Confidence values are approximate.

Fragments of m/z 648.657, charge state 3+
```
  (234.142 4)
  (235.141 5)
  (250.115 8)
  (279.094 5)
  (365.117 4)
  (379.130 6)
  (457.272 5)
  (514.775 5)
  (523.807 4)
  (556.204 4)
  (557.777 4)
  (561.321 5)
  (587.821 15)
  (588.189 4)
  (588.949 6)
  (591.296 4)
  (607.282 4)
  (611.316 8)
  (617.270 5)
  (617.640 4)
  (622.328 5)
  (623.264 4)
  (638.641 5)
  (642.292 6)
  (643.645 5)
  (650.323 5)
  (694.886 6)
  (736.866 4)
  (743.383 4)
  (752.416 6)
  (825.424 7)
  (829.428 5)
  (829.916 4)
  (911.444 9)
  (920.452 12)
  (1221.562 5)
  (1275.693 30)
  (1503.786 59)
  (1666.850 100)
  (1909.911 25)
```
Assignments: y2 = 234.142, y5 = 561.321, y10^2 = 587.821, y11 = 1275.693, y12^2 = 694.886, y13 = 1503.786, y14 = 1666.850, b4 = 556.204, y8-NH3^2 = 457.272, y9-NH3^2 = 514.775, y13-H2O^2 = 743.383, y14-NH3^2 = 825.424, a2 = 250.115
Call: NYYDLTEDQKIDVLSK (90%)
Modified residues: none
Molecular formula: C86H134N20O31
Theoretical neutral mass: 1942.9524 Da
Matched intensity: 61%
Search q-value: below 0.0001
Protein match: Phosphoenolpyruvate carboxylase (SAMN05444388_11547, A0A1M5UYW8)
Protein positions: 388-403
Organism: Flavobacterium johnsoniae
Order taken from the database: N1-Y2, E7-I11, D12-L14, S15-K16

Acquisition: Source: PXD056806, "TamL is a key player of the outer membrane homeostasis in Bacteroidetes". Species of origin: Flavobacterium johnsoniae. Sample details: medium: CYE medium. The proteins underwent trypsin digestion. Instrument | timsTOF Pro.